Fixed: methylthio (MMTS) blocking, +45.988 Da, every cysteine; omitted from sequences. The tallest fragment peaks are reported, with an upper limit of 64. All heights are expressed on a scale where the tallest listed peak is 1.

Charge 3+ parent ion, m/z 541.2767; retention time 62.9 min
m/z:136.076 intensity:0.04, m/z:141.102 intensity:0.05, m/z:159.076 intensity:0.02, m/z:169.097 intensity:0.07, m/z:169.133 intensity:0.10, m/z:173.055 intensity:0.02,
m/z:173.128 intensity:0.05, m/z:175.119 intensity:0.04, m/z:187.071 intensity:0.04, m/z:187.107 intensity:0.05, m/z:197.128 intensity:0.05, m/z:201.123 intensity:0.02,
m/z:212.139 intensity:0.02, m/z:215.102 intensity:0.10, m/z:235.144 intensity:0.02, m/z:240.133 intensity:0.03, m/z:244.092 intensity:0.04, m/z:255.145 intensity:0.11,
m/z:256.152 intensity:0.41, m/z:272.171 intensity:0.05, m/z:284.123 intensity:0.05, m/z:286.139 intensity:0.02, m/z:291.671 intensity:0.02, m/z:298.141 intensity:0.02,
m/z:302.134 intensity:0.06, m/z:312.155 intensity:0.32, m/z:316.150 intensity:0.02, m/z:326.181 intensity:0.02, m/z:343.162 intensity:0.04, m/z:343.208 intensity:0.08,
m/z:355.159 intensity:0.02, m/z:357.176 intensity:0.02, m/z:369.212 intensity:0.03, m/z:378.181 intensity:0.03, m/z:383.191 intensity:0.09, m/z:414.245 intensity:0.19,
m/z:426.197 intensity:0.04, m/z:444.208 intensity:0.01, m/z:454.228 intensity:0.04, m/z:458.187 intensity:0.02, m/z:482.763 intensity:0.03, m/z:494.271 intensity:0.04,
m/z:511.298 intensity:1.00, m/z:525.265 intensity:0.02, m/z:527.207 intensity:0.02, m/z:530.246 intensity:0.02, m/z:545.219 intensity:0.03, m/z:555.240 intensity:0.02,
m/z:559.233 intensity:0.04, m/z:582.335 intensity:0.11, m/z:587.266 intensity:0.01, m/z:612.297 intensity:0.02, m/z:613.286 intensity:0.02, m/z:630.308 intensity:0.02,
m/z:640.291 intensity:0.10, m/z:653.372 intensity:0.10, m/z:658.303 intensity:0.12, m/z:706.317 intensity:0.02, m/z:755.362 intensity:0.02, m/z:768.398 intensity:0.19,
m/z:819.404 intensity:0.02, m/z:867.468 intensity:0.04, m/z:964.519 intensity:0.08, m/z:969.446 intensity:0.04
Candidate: VDSIDGAPVDAAPAAPR
Estimated confidence: very high, 99%
Modifications: none; Calculated monoisotopic mass: 1620.8107 Da; Mass error: -1.5 ppm; Explained intensity: 90%; Bonds covered: 14 of 16; Measured neutral mass: 1620.808 Da; Termini: one end was not made by the enzyme
Annotated peaks: 141.102 internal-AP-CO | 159.076 internal-DA-CO | 169.097 internal-AP | 169.133 internal-PV-CO | 173.055 internal-DG | 173.128 internal-SI-CO | 175.119 y1 | 187.071 internal-DA | 187.107 a2 | 197.128 internal-PV | 201.123 internal-SI | 215.102 b2 | 240.133 internal-AAP | 244.092 internal-DGA | 255.145 y2-NH3 | 256.152 y5++ | 272.171 y2 | 284.123 b3-H2O | 286.139 internal-IDG | 291.671 y6++ | 298.141 internal-DSI-H2O | 302.134 b3 | 312.155 internal-PVD | 316.150 internal-DSI | 326.181 y3-NH3 | 343.208 y3 | 355.159 internal-DAAP | 357.176 internal-IDGA | 383.191 internal-APVD | 414.245 y4 | 454.228 internal-PVDAA | 482.763 y10++ | 494.271 y5-NH3 | 511.298 y5 | 530.246 b5 | 582.335 y6 | 587.266 b6 | 630.308 a7 | 640.291 b7-H2O | 653.372 y7 | 658.303 b7 | 755.362 b8 | 768.398 y8 | 867.468 y9 | 964.519 y10 | 969.446 b10

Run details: The sample material stems from Marchantia polymorpha. Proteins were subjected to digestion with trypsin. Data were collected with HCD fragmentation on Orbitrap Exploris 480.